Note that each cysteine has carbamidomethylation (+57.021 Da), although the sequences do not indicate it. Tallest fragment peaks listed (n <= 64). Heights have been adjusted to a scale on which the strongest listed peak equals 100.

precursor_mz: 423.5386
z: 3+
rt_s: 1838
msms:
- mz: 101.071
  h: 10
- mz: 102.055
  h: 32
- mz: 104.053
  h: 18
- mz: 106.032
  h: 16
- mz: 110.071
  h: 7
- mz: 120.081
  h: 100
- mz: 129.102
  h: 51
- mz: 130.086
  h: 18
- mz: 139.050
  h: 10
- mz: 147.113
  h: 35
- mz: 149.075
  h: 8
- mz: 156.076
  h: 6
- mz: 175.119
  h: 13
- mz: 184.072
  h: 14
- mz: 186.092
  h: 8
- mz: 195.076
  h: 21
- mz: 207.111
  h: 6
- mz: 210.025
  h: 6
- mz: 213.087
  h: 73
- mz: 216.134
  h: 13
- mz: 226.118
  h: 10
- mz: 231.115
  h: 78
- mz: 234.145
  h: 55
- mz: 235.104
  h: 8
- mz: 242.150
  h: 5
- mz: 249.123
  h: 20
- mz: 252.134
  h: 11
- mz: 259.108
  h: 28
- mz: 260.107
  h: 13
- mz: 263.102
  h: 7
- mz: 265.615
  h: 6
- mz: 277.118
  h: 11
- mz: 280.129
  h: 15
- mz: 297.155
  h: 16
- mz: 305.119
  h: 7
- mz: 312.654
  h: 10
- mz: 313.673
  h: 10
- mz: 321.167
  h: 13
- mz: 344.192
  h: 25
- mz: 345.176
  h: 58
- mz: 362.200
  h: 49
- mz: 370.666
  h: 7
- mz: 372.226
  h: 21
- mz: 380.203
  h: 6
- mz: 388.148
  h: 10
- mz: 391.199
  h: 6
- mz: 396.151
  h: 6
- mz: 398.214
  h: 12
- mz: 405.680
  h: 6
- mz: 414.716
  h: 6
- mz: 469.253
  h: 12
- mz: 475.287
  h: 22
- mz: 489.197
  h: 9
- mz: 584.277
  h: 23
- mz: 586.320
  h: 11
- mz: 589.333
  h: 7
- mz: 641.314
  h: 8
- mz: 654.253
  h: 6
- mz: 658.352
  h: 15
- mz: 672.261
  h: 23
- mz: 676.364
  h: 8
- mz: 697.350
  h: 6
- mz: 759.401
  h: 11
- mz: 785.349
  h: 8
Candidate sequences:
* DPAPETPVAEDK	90%
Elemental formula: C54H85N13O22; Intensity explained: 24%; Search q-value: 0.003; Species: Mus musculus; Precursor neutral mass: 1267.594 Da
Ion assignments: 102.055 -> Imm-E; 129.102 -> y1-H2O; 130.086 -> y1-NH3; 147.113 -> y1; 195.076 -> b2-H2O; 213.087 -> b2; 321.167 -> y6-NH3++; 380.203 -> y7++; 641.314 -> y6-NH3; 658.352 -> y6; 759.401 -> y7

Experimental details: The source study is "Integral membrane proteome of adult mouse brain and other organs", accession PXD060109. Sample from Mus musculus. Protein digestion was performed with trypsin.